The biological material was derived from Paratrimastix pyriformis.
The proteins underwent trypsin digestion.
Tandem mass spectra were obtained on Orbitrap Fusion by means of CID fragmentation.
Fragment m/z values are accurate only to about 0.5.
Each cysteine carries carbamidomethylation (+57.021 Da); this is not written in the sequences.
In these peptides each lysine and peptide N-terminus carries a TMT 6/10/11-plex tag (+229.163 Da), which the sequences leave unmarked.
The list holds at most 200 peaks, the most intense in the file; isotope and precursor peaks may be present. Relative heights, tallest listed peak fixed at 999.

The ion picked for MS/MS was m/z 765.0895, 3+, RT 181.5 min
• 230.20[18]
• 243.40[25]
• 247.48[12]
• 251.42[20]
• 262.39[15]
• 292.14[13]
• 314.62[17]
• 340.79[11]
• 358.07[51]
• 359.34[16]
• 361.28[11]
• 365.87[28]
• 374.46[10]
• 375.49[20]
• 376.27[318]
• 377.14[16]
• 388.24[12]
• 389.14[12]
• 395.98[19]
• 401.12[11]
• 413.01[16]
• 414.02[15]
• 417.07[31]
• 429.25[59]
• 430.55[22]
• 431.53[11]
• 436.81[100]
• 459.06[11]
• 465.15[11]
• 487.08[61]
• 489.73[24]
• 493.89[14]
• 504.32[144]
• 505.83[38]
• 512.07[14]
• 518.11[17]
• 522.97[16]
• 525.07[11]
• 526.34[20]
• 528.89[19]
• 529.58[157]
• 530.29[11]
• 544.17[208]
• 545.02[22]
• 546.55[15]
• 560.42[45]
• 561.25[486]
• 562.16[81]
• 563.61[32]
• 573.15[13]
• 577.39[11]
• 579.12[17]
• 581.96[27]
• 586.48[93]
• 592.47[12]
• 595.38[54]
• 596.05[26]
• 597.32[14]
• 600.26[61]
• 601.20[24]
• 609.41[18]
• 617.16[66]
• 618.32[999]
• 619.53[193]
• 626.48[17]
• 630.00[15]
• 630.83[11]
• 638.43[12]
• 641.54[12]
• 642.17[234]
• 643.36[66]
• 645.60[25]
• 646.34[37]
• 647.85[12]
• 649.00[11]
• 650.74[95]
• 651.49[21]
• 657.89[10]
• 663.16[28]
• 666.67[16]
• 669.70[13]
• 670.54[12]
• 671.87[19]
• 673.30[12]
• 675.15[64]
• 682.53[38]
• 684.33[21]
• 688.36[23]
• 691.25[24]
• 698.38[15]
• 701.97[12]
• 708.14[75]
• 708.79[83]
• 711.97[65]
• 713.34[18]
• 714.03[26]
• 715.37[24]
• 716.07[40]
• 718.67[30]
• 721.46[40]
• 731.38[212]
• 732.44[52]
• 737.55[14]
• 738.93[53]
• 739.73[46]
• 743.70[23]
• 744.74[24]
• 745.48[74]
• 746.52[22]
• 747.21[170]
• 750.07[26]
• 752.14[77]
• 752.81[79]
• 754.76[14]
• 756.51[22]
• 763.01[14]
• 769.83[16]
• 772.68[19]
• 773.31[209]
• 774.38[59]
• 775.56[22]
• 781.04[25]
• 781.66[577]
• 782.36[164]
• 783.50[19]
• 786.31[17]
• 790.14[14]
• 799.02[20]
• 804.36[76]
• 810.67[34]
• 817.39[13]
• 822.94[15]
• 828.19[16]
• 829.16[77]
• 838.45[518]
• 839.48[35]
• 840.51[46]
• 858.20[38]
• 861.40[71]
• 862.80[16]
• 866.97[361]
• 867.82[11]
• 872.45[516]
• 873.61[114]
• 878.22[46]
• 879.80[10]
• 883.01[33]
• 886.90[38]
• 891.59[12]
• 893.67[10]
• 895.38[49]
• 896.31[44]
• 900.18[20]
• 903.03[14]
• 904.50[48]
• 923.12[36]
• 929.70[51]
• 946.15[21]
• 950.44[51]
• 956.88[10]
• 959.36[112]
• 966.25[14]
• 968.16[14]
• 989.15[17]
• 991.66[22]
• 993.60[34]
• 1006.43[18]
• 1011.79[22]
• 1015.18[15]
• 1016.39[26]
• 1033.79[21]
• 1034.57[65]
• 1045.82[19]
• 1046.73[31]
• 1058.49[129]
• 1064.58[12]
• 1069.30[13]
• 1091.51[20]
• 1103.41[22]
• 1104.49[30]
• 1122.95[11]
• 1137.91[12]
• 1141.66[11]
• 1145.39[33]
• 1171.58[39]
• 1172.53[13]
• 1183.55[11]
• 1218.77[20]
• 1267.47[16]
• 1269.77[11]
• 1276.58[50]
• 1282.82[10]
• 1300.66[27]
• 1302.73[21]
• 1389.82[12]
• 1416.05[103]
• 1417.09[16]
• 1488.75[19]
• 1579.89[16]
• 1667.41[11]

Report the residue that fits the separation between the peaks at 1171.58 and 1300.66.
Taking the difference yields 129.08, in agreement with glutamate (E), residue mass 129.04.

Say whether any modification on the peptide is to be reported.
No.

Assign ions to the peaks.
y_1 (376.27); y_2 (504.32); y_3 (561.25); y_4 (618.32); y_5 (731.38); y_7 (993.60); y_14²⁺ (883.01); b_5 (773.31); b_6 (872.45); b_6²⁺ (436.81); b_8 (1058.49); b_8²⁺ (529.58); b_9 (1171.58); b_9²⁺ (586.48); b_10 (1300.66); b_10²⁺ (650.74); b_11²⁺ (708.79); b_12²⁺ (781.66); b_13²⁺ (838.45); b_14²⁺ (866.97); b_15²⁺ (895.38); b_16²⁺ (959.36); y_4-H2O (600.26); y_6-NH3 (861.40); y_1 iso1 (377.14); y_3 iso1 (562.16); y_4-H2O iso1 (601.20); y_5 iso1 (732.44); b_5 iso1 (774.38); b_6 iso1 (873.61); b_9 iso1 (1172.53)

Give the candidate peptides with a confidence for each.
  DALIMVGELEDFLGGQK (confidence 99%)

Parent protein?
6-deoxyerythronolide-B synthase EryA1 (PAPYR_2110, A0ABQ8UUU9), residues 669 to 685.

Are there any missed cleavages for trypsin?
Count: 0.

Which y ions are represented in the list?
y1, y2, y3, y4, y5, y7 and y14.

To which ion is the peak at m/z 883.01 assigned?
The ion y_14²⁺ gives the peak at m/z 883.01; it corresponds to the last 14 residues (IMVGELEDFLGGQK), charge 2+.